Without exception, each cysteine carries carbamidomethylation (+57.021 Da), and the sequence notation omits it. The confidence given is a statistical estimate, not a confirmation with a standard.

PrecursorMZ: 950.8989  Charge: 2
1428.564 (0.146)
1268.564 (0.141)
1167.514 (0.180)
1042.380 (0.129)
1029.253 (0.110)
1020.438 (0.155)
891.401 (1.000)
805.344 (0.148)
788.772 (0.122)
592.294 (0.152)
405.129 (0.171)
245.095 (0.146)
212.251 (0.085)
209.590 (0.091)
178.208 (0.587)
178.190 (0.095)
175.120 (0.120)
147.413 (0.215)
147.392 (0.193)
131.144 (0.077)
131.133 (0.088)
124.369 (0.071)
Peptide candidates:
1) EVPM[Oxidation]CTFEPSDCSAVR - 90%
Calculated mass: 1899.7801 Da
Precursor mass error: +1.6 ppm
Share of listed intensity explained: 49%
Protein: CWF19-like protein 1 (LOC113504400, A0A7E5WQN0)
Neutral mass: 1899.783 Da
Order not fixed by the main ion series: E1-C5, P9-D11, C12-V15
Fragment ions:
175.120 → y1
245.095 → PM[Oxidation] internal
405.129 → PM[Oxidation]C internal
592.294 → y5
891.401 → y8
1020.438 → y9
1167.514 → y10
1268.564 → y11

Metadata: Species listed for the study: Spodoptera frugiperda and Trichoplusia ni. Conditions of this sample: strain: High Five; material: cells; extract: tryptic peptides, high pH reversed-phase prefractionated; method: MaxQuant Andromeda peak list, HCD FTMS. The proteins were cleaved with trypsin. Where isotope peaks gave a fragment's charge, it was converted to its singly charged m/z.